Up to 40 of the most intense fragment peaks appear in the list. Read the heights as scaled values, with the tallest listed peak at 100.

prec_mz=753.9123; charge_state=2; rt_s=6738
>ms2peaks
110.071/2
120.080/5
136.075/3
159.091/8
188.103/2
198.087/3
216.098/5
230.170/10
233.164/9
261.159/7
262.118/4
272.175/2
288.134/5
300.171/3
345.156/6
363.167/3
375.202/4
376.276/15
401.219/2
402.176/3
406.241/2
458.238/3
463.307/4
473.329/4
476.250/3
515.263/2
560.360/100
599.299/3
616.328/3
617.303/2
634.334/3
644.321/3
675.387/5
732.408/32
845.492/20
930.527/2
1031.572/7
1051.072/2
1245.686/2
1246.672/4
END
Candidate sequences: {"IFNTWLGDPSK[+229.1629]": 0.99}
Modifications: a TMT 6/10/11-plex tag on K11
Molecular formula: C68[13C]4H108N15[15N]O19
Precursor error: +1.3 ppm
Share of listed intensity explained: 91%
Bond coverage: 9 of 10
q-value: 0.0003
Organism: Felis catus
Peak assignments:
y1 +K[+229.1629]	376.276
y2 +S	463.307
y3 +P	560.360
y4 +D	675.387
y5 +G	732.408
y6 +L	845.492
y7 +W	1031.572
y9 +NT	1246.672
b2 +IF	261.159
b3 +N	375.202
b4 +T	476.250
b4-H2O	458.238
b5-H2O	644.321
a2	233.164
internal NT-CO	188.103
internal NT-H2O	198.087
internal NT	216.098
internal FN	262.118
internal WL-CO	272.175
internal TW	288.134
internal WL	300.171
internal FNT-H2O	345.156
internal FNT	363.167
internal TWL	401.219
internal NTW	402.176
internal NTWL	515.263
Imm-F	120.080
Imm-W	159.091
tag ion	230.170

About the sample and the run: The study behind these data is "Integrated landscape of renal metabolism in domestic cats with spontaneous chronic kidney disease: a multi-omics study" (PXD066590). The analysed material came from Felis catus. Proteolytic enzyme: trypsin. Which instrument? Orbitrap Fusion Lumos.